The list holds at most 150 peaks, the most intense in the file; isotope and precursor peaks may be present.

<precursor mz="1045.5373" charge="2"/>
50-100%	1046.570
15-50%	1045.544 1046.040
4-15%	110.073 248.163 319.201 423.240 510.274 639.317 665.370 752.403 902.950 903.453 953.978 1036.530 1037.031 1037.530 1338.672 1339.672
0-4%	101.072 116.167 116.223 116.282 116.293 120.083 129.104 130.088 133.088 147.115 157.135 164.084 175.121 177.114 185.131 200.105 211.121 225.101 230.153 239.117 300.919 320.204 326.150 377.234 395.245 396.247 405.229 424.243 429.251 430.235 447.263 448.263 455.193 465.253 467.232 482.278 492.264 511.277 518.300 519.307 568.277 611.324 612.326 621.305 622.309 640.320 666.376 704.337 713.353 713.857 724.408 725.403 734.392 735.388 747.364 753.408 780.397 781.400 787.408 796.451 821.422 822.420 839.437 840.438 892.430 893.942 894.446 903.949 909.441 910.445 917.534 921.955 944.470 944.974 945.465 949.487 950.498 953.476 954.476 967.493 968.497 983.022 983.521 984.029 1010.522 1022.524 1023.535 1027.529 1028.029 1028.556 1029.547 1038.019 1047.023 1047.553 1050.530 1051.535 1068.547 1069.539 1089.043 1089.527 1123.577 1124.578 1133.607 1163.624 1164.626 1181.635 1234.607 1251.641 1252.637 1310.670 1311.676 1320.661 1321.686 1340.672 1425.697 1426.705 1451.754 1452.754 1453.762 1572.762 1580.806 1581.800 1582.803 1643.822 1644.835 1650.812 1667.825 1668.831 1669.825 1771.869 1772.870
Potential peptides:
1. ALTHSEISQTIEDFAQATK: 0.99
PTMs: none | Calculated monoisotopic mass: 2089.0328 Da | Intensity explained: 54% | Taxon: Leuconostoc gasicomitatum | Residues whose order the peaks leave open: A1-L2
Identified fragments: 101.072 imm Q; 110.073 imm H; 120.083 imm F; 129.104 y1-H2O; 130.088 y1-NH3; 147.115 y1; 157.135 a2; 185.131 b2; 200.105 int. AQ; 211.121 int. TH-CO; 225.101 int. HS; 230.153 y2-H2O; 239.117 int. TH; 248.163 y2; 319.201 y3; 320.204 y3 isotope; 326.150 int. THS; 395.245 a4; 396.247 a4 isotope; 405.229 b4-H2O; 423.240 b4; 424.243 b4 isotope; 429.251 y4-H2O; 430.235 y4-NH3; 447.263 y4; 448.263 y4 isotope; 455.193 int. THSE; 467.232 int. HSEI; 482.278 a5; 492.264 b5-H2O; 510.274 b5; 511.277 b5 isotope; 518.300 y5; 519.307 y5 isotope; 611.324 a6; 612.326 a6 isotope; 621.305 b6-H2O; 622.309 b6-H2O isotope; 639.317 b6; 640.320 b6 isotope; 665.370 y6; 666.376 y6 isotope; 713.353 b13++; 713.857 b13++ isotope; 724.408 a7; 734.392 b7-H2O; 735.388 b7-H2O isotope; 752.403 b7; 753.408 b7 isotope; 780.397 y7; 781.400 y7 isotope; 821.422 b8-H2O; 822.420 b8-H2O isotope; 839.437 b8; 840.438 b8 isotope; 893.942 y16-H2O++; 894.446 y16-NH3++; 902.950 y16++; 903.453 y16++ isotope; 903.949 y16++ 2nd isotope; 909.441 y8; 910.445 y8 isotope; 921.955 b17++; 944.470 y17-H2O++; 944.974 y17-H2O++ isotope; 949.487 b9-H2O; 950.498 b9-H2O isotope; 953.476 y17++; 953.978 y17++ isotope; 954.476 y17++ 2nd isotope; 967.493 b9; 968.497 b9 isotope; 1022.524 y9; 1023.535 y9 isotope; 1036.530 precursor-H2O++; 1037.031 precursor-NH3++; 1037.530 precursor-NH3++ isotope; 1050.530 b10-H2O; 1051.535 b10-H2O isotope; 1068.547 b10; 1123.577 y10; 1124.578 y10 isotope; 1163.624 b11-H2O; 1164.626 b11-H2O isotope; 1181.635 b11; 1234.607 y11-NH3; 1251.641 y11; 1252.637 y11 isotope; 1310.670 b12; 1311.676 b12 isotope; 1320.661 y12-H2O; 1338.672 y12; 1339.672 y12 isotope; 1340.672 y12 2nd isotope; 1425.697 b13; 1426.705 b13 isotope; 1451.754 y13; 1452.754 y13 isotope; 1453.762 y13 2nd isotope; 1572.762 b14; 1580.806 y14; 1581.800 y14 isotope; 1582.803 y14 2nd isotope; 1643.822 b15; 1644.835 b15 isotope; 1650.812 y15-NH3; 1667.825 y15; 1668.831 y15 isotope; 1669.825 y15 2nd isotope; 1771.869 b16; 1772.870 b16 isotope

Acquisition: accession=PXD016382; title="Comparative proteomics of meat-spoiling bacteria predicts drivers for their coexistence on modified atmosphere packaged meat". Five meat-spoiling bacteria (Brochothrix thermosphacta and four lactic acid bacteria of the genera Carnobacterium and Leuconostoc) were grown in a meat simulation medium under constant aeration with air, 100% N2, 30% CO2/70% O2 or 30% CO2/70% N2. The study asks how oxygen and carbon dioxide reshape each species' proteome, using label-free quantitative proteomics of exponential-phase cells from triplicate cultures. Experimental condition: material: bacterial cells; medium: meat simulation medium; time: exponential growth phase. The digesting enzyme was trypsin. Precursors were fragmented using HCD; instrument: Q Exactive HF-X.